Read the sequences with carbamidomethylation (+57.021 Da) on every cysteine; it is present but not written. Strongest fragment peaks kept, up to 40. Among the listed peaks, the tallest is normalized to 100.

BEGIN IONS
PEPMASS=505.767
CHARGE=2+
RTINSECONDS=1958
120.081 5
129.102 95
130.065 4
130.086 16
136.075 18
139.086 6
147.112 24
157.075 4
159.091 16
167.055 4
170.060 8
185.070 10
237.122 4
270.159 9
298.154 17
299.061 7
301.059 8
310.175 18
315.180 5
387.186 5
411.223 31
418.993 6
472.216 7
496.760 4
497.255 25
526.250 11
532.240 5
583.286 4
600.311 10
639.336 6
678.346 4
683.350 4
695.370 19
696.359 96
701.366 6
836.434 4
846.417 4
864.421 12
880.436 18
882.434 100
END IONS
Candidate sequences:
  KWGIN(+0.98)TYK	99%
Molecular formula: C48H71N11O13
Calculated monoisotopic mass: 1009.5233 Da
Share of listed intensity explained: 82%
Cleavages seen: 7 of 7
Order taken from the database: none
Marked peaks: {"882.434": "y7+", "696.359": "y6+", "129.102": "y1-H2O+", "411.223": "y3+", "497.255": "parent-NH3++", "147.112": "y1+", "310.175": "y2+", "136.075": "Y immonium", "298.154": "b2-NH3+", "130.086": "y1-NH3+", "159.091": "W immonium", "864.421": "b7+", "526.250": "y4+", "600.311": "b5+", "472.216": "internal-WGIN(+0.98)", "639.336": "y5+", "701.366": "b6+", "387.186": "internal-GIN(+0.98)T", "315.180": "b2+", "683.350": "b6-H2O+", "583.286": "b5-NH3+", "496.760": "parent-H2O++", "678.346": "y6-H2O+", "846.417": "b7-H2O+", "836.434": "a7+"}

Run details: This sample is of Homo sapiens origin. The protein sample was treated with trypsin for digestion. Tandem mass spectra were obtained by HCD.